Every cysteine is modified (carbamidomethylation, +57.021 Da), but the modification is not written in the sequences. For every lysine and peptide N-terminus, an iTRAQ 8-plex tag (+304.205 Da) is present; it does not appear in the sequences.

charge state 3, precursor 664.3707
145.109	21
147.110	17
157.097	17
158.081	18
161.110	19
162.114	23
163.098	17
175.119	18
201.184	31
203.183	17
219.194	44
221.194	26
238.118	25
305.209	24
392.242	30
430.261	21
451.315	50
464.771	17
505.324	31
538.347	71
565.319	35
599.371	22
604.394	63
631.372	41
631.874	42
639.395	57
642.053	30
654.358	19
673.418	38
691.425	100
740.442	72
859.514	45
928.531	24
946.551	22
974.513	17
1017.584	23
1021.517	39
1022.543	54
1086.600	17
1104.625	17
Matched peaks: 451.315 -> y(1), 538.347 -> y(2), 639.395 -> y(3), 740.442 -> y(4), 974.513 -> y(6), 392.242 -> b(1), 505.324 -> b(2), 604.394 -> b(3), 691.425 -> b(4), 859.514 -> b(6), 946.551 -> b(7), 1017.584 -> b(8), 673.418 -> b(4)-18, 928.531 -> b(7)-18, 1086.600 -> b(9)-18, 305.209 -> intact tag
Top candidate: SIVSPASASM(ox)TTSK
Est. probability: 0.99
Calculated monoisotopic mass: 1990.0866 Da; Cleavages seen: 11 of 13; From protein: PH domain-containing protein (PHATRDRAFT_44591, B7FUL4); Residues: 260-273; Organism: Phaeodactylum tricornutum; Measured neutral mass: 1990.090 Da

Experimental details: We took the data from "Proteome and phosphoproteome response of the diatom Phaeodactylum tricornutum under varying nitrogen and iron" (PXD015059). The specimen is from Phaeodactylum tricornutum. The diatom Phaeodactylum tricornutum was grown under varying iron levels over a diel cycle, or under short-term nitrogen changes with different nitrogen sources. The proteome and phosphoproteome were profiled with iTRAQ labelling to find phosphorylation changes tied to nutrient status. Recorded for this sample: material: cells. Peptides were produced with trypsin as the protease. The spectra were recorded on LTQ Orbitrap Velos.